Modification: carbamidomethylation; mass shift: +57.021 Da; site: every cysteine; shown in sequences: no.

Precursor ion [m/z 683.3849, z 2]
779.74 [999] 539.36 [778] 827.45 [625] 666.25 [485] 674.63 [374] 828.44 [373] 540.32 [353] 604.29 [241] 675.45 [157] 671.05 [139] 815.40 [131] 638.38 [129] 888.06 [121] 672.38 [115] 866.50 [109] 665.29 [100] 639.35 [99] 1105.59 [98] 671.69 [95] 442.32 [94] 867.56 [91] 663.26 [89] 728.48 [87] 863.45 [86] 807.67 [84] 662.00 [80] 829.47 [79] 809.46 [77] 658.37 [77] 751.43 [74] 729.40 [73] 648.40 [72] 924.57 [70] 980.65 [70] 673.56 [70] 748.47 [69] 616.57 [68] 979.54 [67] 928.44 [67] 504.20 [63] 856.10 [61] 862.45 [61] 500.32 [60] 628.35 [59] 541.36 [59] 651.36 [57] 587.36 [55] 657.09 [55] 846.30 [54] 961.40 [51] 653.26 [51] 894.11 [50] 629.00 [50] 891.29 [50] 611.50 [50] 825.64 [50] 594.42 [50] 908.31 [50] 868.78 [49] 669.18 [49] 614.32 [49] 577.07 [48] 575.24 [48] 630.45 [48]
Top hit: TGEVLDLVPPPTK
Confidence: confident, 99%
Alternative assignments: none
Mods: none
Molecular formula: C62H104N14O20
Calculated monoisotopic mass: 1364.7551 Da
Precursor mass error: +0.1 ppm
Backbone bonds with an ion: 7 of 12
Order not fixed by the main ion series: T1-G2, E3-V4, P10-K13
Fragment ions: {"y4": 442.32, "b5": 500.32, "y5": 539.36, "y5 isotope": 540.32, "a6": 587.36, "y11 2+": 604.29, "y6": 638.38, "prec-H2O 2+": 674.63, "b7": 728.48, "y7": 751.43, "b8-H2O": 809.46, "b8": 827.45, "b8 isotope": 828.44, "y8": 866.50, "b9": 924.57, "y9": 979.54}

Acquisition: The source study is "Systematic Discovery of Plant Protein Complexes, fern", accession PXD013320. The origin of the sample is Ceratopteris richardii. Sample conditions: run type: fraction series; material: frond extract; extract: native extract, size exclusion chromatography. Proteins were proteolysed with trypsin. Measurements were performed with Orbitrap Fusion as the instrument. Fragment tolerance: 0.5 m/z.